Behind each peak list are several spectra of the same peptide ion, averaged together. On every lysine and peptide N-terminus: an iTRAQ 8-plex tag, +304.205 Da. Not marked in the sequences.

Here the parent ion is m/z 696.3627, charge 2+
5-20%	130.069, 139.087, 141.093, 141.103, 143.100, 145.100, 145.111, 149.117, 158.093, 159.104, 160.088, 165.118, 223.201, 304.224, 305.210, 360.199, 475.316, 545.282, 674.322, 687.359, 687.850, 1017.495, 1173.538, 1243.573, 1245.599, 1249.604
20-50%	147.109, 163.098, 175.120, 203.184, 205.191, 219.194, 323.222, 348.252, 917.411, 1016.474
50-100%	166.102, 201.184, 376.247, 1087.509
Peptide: AVNEENAAGGR
How sure: near certain
Modified residues: only the fixed ones | Molecular formula: C49[13C]7H94N19[15N]O21 | Calculated monoisotopic mass: 1390.7108 Da
Fragment matches: y1 at 175.120, y4 at 360.199, y6 at 545.282, y7 at 674.322, y9 at 917.411, y10 at 1016.474, b1 at 376.247, b2 at 475.316, y1-NH3 at 158.093, a1 at 348.252, p-H2O 2+ at 687.359, p-NH3 2+ at 687.850, tag ion at 305.210

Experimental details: The origin of the sample is Escherichia coli. Fragmentation: HCD.